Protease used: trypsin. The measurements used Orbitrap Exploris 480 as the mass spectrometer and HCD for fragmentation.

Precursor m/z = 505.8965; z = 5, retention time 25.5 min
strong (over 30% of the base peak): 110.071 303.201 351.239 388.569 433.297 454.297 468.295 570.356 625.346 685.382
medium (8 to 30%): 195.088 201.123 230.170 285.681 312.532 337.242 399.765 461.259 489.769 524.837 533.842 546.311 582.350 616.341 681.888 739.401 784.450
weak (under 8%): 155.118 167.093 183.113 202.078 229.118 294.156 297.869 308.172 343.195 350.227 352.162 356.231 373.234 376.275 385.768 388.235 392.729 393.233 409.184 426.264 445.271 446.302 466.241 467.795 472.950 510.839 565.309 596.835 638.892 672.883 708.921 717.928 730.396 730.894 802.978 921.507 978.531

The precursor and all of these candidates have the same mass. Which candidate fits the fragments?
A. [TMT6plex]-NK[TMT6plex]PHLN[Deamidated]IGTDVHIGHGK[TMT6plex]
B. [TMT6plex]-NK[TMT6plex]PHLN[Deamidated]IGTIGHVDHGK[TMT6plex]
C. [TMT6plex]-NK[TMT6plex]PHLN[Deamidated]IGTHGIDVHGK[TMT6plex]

Result: B, [TMT6plex]-NK[TMT6plex]PHLN[Deamidated]IGTIGHVDHGK[TMT6plex].

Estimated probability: 0.99
Peak identities: b6+++ 388.569 | b4++ 468.295 | b2++ 351.239 | Imm-H 110.071 | y2 433.297 | y10++ 625.346 | y3 570.356 | y4 685.382 | y11++ 681.888 | y7++ 489.769 | b6++ 582.350 | b4+++ 312.532 | y5 784.450 | b3++ 399.765 | y12++ 739.401 | y6++ 461.259 | y3++ 285.681 | y8++ 546.311 | y10-H2O++ 616.341 | cleaved tag 230.170 | b5++ 524.837 | internal GH 195.088 | internal LN[Deamidated]-CO 201.123 | y9++ 596.835 | y1 376.275 | b11++ 802.978 | y7 978.531 | y4++ 343.195 | b9-H2O++ 708.921 | y11-H2O++ 672.883 | y5++ 392.729 | internal GHVD 409.184 | internal GH-CO 167.093 | b9++ 717.928 | b7++ 638.892 | internal LN[Deamidated] 229.118 | b7+++ 426.264 | b8+++ 445.271 | y6 921.507 | internal GHV 294.156 | internal HVD 352.162 | y12-NH3++ 730.894 | y12-H2O++ 730.396 | b5+++ 350.227 | internal IGH 308.172